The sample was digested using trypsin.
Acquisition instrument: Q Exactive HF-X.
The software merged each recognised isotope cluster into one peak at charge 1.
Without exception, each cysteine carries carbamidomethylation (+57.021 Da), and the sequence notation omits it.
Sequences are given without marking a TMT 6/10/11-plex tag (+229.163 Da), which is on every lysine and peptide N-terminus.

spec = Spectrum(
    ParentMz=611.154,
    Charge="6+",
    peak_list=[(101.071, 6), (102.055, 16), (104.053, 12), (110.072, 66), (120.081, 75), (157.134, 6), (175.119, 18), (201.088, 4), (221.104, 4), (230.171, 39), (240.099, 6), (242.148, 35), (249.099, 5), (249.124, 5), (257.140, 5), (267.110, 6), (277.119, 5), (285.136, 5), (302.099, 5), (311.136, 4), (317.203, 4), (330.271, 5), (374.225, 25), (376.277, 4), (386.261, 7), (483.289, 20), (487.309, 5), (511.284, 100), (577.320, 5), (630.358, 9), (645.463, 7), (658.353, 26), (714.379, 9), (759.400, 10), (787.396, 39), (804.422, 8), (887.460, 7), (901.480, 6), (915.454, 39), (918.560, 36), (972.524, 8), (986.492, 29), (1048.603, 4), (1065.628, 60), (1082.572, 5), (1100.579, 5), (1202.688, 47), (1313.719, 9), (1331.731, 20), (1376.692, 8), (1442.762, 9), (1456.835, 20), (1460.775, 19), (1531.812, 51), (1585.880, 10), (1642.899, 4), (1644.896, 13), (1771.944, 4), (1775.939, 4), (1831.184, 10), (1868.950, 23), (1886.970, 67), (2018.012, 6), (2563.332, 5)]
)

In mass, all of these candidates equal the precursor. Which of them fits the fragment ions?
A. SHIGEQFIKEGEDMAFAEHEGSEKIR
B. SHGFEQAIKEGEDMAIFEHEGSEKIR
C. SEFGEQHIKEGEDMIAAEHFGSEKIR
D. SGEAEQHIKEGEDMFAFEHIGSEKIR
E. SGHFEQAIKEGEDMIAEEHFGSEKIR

E (SGHFEQAIKEGEDMIAEEHFGSEKIR). Matches (b and y ions) = 7 for A, 20 for B, 8 for C, 7 for D and 24 for E.

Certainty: 0.99
Fragment assignments:
b3: 511.284
imm(F): 120.081
b13: 1886.970
imm(H): 110.072
y7: 1065.628
y11: 1531.812
y8: 1202.688
cleaved tag: 230.171
b6: 915.454
b5: 787.396
y6: 918.560
b7: 986.492
b4: 658.353
b2: 374.225
b13-H2O: 1868.950
a3: 483.289
b9: 1456.835
y9: 1331.731
y10: 1460.775
y1: 175.119
imm(E): 102.055
y12: 1644.896
imm(M): 104.053
a5: 759.400
b10: 1585.880
y9-H2O: 1313.719
y10-H2O: 1442.762
a4: 630.358
a6: 887.460
y3: 645.463
imm(Q): 101.071
b14: 2018.012
int EH: 267.110
int GED: 302.099
int KE: 487.309
int EH-H2O: 249.099
int FE-CO: 249.124
int HF-CO: 257.140
y18: 2563.332
int HF: 285.136
int FE: 277.119
y13: 1775.939
y7-NH3: 1048.603
b12: 1771.944
int AE: 201.088
b11: 1642.899
b1: 317.203